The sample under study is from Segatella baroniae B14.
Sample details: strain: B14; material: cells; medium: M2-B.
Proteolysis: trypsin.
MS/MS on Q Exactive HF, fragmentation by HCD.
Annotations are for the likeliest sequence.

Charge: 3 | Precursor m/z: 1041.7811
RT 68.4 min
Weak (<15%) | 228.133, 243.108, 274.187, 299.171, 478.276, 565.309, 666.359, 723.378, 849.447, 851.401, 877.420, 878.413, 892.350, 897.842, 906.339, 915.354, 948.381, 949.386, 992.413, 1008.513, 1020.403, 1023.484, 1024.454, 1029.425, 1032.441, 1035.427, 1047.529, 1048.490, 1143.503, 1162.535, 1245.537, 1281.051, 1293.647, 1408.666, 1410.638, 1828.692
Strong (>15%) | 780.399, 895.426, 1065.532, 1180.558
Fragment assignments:
274.187 → y2+
478.276 → y4+
565.309 → y5+
666.359 → y6+
723.378 → y7+
780.399 → y8+
895.426 → y9+
1008.513 → y10+
1065.532 → y11+
1180.558 → y12+
1293.647 → y13+
1408.666 → y14+
1143.503 → y23++
877.420 → y9-H2O+
1047.529 → y11-H2O+
1162.535 → y12-H2O+
228.133 → internal-NL
243.108 → internal-AGN
299.171 → internal-ANL
Interpretation: CYANLAMAGNSTGDDKCDIDGLDGGTSGFVR
Probability correct: 0.90
PTMs: none
Intensity explained: 86%
Bonds covered: 13 of 30
Residues the ladder does not order: C1-A8, G9-C17, G28-F29, V30-R31